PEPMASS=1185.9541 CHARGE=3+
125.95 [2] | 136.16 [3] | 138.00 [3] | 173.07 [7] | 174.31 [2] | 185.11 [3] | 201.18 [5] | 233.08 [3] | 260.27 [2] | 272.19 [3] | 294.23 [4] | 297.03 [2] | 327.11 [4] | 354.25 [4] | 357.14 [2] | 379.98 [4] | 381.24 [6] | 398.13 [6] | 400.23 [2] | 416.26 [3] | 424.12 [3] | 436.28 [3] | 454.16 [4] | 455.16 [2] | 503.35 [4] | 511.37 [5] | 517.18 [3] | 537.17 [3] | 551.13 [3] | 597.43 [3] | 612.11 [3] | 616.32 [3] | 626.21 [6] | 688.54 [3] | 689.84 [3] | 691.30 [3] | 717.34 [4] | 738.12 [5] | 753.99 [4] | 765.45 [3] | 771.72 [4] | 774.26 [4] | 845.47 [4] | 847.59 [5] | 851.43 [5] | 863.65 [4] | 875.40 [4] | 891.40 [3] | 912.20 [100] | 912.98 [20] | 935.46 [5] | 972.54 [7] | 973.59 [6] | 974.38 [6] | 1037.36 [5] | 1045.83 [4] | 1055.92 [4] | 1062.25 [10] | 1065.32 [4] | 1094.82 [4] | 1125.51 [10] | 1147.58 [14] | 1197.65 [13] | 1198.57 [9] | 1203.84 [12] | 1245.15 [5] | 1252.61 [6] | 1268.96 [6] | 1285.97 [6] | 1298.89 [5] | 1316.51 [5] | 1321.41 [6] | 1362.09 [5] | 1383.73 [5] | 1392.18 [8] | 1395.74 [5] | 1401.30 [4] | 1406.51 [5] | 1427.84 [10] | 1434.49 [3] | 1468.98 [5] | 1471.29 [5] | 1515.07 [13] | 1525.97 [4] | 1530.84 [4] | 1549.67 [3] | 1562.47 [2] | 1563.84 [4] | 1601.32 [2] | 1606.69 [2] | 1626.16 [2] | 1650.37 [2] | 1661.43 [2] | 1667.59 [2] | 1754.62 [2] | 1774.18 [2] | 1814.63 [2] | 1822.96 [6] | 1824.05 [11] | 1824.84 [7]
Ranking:
- TVGSALSSAGMTSIAVNSVPPVSSSAPKPTSWAAIAR | very high, 99%
Chemical formula: C154H255N43O51S | Calculated mass: 3554.8403 Da | Error: +0.1 ppm | Bonds covered: 11 of 36 | Order taken from the database: T1-V2, G3-A5, L6-S7, S8-S13, A15-V16, N17-V19, P20-A26, P27-K28, T30-A33, A34-R37
Assignments: y8 = 875.40, y9 = 972.54, y11 = 1197.65, y18 = 1822.96, y18(2+) = 912.20, y21(2+) = 1062.25, y23(2+) = 1147.58, y24(2+) = 1203.84, b2 = 201.18, b5 = 416.26, b7 = 616.32, b33(2+) = 1563.84, b6-H2O = 511.37, b17-NH3 = 1530.84, y28(2+) or b30(2+) = 1392.18, y11 iso1 = 1198.57

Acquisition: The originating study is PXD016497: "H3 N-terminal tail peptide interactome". The sample comes from Xenopus laevis. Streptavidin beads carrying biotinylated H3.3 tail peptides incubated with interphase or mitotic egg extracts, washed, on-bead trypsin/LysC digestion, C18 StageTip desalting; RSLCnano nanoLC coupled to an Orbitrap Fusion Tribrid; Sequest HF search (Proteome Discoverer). Recorded for this sample: material: egg extract; extract: biotinylated H3.3 N-terminal tail peptide pull-down, streptavidin beads. The sample was digested using trypsin. The data were collected using HCD fragmentation. Fragment tolerance: 0.5 m/z.